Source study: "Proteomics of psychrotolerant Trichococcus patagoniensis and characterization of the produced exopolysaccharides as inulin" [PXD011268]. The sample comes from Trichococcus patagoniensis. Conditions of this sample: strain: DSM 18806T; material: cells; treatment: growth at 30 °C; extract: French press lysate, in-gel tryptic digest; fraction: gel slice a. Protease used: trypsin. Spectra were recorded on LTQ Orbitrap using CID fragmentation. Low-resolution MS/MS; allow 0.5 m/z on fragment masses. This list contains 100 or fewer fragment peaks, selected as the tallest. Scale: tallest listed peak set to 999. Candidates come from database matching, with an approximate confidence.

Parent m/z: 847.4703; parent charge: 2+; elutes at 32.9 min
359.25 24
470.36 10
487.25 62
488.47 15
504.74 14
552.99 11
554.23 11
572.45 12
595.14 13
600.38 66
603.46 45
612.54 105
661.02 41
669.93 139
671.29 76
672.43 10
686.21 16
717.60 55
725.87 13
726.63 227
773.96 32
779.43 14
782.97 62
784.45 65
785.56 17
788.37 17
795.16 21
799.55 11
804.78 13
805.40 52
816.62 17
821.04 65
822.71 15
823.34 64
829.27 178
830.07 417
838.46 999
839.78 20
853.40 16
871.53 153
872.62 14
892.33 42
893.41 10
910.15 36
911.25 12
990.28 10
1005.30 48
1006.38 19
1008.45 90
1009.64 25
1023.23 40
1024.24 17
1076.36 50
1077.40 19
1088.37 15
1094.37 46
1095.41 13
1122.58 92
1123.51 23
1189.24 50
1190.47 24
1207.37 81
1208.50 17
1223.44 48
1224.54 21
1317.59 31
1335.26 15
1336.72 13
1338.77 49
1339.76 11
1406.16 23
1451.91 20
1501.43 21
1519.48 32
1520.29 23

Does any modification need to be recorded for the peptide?
Modifications to report: none.

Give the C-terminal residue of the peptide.
Residue: arginine (R).

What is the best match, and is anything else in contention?
EILDTNHSLAIQALR
Confidence: 0.99

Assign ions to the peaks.
| m/z | ion |
|---|---|
| 838.46 | prec-18^2 |
| 726.63 | y13^2 |
| 871.53 | y8 |
| 669.93 | y12^2 |
| 612.54 | y11^2 |
| 1122.58 | y10 |
| 1008.45 | y9 |
| 1207.37 | b11 |
| 671.29 | y6 |
| 600.38 | y5 |
| 784.45 | y7 |
| 823.34 | b7 |
| 782.97 | y14^2 |
| 487.25 | y4 |
| 805.40 | b7-18 |
| 1076.36 | b10-18 |
| 1338.77 | y12 |
| 1223.44 | y11 |
| 1005.30 | b9-18 |
| 1094.37 | b10 |
| 892.33 | b8-18 |
| 1317.59 | b12-18 |
| 1009.64 | y9+i |
| 359.25 | y3 |
| 1123.51 | y10+i |
| 1224.54 | y11+i |
| 785.56 | y7+i |
| 1208.50 | b11+i |
| 872.62 | y8+i |
| 1095.41 | b10+i |
| 1339.76 | y12+i |
| 672.43 | y6+i |

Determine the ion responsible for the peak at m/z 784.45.
The ion y7 gives the peak at m/z 784.45; it corresponds to the last 7 residues (LAIQALR), charge 1+.